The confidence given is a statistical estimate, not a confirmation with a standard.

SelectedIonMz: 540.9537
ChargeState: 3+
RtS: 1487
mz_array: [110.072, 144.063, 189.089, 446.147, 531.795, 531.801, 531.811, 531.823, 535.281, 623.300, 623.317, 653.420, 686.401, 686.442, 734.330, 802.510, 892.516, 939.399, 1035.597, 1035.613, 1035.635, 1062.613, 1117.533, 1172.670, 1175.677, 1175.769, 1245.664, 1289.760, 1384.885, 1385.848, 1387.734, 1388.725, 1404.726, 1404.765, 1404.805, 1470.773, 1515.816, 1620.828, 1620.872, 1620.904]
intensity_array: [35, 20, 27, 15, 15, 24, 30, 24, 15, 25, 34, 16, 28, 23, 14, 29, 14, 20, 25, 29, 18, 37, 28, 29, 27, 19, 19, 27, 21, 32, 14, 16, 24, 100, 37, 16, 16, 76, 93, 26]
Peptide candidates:
1. DTDNLGIRIPVGHVD: almost certain, 99%
Mass error: +7.7 ppm
Cleavages seen: 7 of 14
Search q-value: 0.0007
Taxon: Homo sapiens
Neutral mass: 1619.839 Da
Fragment annotation:
mz,ion
110.072,imm H
189.089,a2+
446.147,b4+
531.811,y10++
535.281,precursor-NH3+++
623.317,y6+
892.516,y8+
1062.613,y10+
1175.677,y11+
1289.760,y12+
1387.734,y13-NH3+
1388.725,b13+
1404.765,y13+
1470.773,b14-NH3+
1620.828,precursor+

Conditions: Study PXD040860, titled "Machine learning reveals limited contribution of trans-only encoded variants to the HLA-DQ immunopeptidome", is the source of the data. The biological source of the sample is Homo sapiens. Conditions of this sample: run type: fraction series; strain: IHW09063; material: HLA-homozygous B lymphoblastoid cells; medium: RPMI with 15% fetal bovine serum and sodium pyruvate; extract: HLA-DQ-bound peptides (SPVL3 antibody affinity eluate); fraction: RP-HPLC fraction 21. Sample preparation did not include digestion with a protease. The peptides were measured on TripleTOF 5600.